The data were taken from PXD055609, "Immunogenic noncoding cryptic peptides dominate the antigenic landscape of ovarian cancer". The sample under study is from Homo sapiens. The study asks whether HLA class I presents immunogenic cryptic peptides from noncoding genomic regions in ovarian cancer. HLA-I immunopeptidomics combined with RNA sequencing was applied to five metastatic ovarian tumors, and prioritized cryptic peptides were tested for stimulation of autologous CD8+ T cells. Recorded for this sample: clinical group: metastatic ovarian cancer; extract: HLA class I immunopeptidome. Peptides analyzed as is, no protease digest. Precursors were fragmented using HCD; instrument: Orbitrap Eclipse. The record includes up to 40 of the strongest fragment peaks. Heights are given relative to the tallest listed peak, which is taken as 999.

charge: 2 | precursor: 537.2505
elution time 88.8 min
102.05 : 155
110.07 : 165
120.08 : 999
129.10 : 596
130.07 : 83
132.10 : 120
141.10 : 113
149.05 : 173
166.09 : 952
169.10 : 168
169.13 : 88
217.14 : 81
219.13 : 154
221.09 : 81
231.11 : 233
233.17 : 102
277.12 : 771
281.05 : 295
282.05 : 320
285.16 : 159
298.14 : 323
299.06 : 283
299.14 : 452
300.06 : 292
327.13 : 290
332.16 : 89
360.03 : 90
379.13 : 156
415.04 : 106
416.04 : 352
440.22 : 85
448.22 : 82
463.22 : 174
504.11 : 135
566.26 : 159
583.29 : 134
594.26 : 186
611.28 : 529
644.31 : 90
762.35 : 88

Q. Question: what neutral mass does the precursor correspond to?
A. 1072.486 Da, from (m/z − 1.00728) × 2.

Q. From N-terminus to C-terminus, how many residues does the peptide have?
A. Residue count: 9.

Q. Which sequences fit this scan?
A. YYLGNPAEF
Confidence: 0.99

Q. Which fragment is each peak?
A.
- immonium E, 102.05
- immonium F, 120.08
- internal PA-CO, 141.10
- y1, 166.09
- internal PA, 169.10
- y2-H2O, 277.12
- internal LGN, 285.16
- internal PAE, 298.14
- a2, 299.14
- b2, 327.13
- b3, 440.22
- internal YLGN, 448.22
- y4, 463.22
- a5, 583.29
- b5-NH3, 594.26
- b5, 611.28
- b7-NH3, 762.35

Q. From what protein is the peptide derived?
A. Reticulocalbin-1 (RCN1, Q15293), residues 147 to 155.

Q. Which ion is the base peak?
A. m/z 120.08 is immonium F: the immonium ion of phenylalanine.

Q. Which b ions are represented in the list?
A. b2, b3 and b5.